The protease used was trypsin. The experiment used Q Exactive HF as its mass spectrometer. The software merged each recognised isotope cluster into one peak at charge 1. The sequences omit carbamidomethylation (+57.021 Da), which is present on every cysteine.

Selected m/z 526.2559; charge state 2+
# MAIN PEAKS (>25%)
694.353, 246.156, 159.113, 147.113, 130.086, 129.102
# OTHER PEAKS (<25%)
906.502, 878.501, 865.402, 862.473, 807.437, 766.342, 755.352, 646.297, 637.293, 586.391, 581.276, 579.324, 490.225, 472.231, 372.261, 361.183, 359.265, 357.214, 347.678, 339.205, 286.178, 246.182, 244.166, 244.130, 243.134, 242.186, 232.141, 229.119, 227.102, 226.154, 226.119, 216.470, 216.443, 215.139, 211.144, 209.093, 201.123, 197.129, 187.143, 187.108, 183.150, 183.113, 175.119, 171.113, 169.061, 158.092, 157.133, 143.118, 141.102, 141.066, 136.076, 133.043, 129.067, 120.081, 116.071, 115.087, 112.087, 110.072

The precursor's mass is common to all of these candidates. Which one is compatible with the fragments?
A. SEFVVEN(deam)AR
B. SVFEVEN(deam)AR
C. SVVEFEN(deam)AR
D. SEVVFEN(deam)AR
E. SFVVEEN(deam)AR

SVVEFEN(deam)AR, labeled C.

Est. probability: 99%
Marked peaks:
mz,ion
112.087,immonium R-NH3
120.081,immonium F
158.092,y1-NH3
159.113,a2
175.119,y1
187.108,b2
246.156,y2
286.178,b3
361.183,y3
490.225,y4
637.293,y5
766.342,y6
865.402,y7